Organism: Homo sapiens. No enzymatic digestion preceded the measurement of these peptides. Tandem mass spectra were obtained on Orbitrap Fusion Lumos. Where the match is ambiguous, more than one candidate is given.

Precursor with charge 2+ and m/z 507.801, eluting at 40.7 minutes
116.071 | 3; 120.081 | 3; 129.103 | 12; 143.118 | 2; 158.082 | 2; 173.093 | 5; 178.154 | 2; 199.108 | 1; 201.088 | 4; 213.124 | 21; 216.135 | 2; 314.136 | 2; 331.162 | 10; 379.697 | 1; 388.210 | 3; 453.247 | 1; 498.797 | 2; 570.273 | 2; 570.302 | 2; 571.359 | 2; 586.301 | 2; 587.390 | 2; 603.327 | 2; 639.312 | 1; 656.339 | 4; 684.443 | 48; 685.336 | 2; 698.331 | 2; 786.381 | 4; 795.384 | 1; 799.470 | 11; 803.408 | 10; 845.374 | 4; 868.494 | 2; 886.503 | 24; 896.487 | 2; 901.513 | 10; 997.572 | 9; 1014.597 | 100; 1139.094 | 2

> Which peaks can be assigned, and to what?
[(587.390, "y5"), (684.443, "y6 +P"), (799.470, "y7 +D"), (886.503, "y8 +S"), (216.135, "b2 +KS"), (331.162, "b3 +D"), (868.494, "y8-H2O"), (199.108, "b2-NH3"), (314.136, "b3-NH3"), (498.797, "precursor-H2O^2"), (1014.597, "precursor")]

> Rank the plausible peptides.
KSDPSIVRL
Certainty: near certain, 99%